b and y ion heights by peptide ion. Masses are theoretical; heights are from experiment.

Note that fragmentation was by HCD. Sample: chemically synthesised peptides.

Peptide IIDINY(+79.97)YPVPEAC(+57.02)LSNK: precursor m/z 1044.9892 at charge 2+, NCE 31
(918.435,100) <y8>; (1114.556,68) <y10>; (342.202,43) <b3>; (1277.620,25) <y11>; (692.340,14) <y6>; (812.359,14) <b6>
(621.302,10) <y5>; (227.175,9) <b2>; (348.188,8) <y3>; (1634.692,7) <y13>; (975.422,6) <b7>; (261.156,4) <y2>
(461.272,4) <y4>; (1017.503,4) <y9>; (1520.649,4) <y12>; (569.329,3) <b5>; (147.113,2) <y1>; (455.286,2) <b4>
(821.382,2) <y7>

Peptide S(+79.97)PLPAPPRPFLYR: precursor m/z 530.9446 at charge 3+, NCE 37
(607.346,100) <y10++>; (523.301,31) <y8++>; (175.119,9) <y1>; (558.819,9) <y9++>; (695.388,9) <y5>; (378.142,8) <b3>
(663.888,7) <y11++>; (474.774,3) <y7++>; (265.058,1) <b2>; (598.335,1) <y4>; (948.541,1) <y7>; (1045.594,1) <y8>

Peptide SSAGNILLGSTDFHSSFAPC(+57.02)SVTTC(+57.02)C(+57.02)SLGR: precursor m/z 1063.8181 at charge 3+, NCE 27
(1397.597,100) <y12>; (1217.515,95) <y22++>; (1330.599,74) <y24++>; (1274.057,70) <y23++>; (699.302,45) <y12++>; (1037.451,44) <y18++>
(954.413,42) <y8>; (530.257,36) <b6>; (417.173,23) <b5>; (1140.514,23) <y10>; (643.341,21) <b7>; (1468.634,21) <y13>
(853.365,20) <y7>; (1387.141,18) <y25++>; (963.916,17) <y17++>; (1053.482,15) <y9>; (752.318,14) <y6>; (592.287,12) <y5>
(1702.735,12) <y15>; (1789.767,11) <y16>; (232.140,9) <y2>; (1189.004,9) <y21++>; (1792.850,9) <b18>; (1300.544,8) <y11>
(1615.703,8) <y14>; (432.257,6) <y4>; (734.821,6) <y13++>; (756.425,6) <b8>; (1444.162,6) <y26++>; (1472.673,6) <y27++>
(175.119,5) <y1>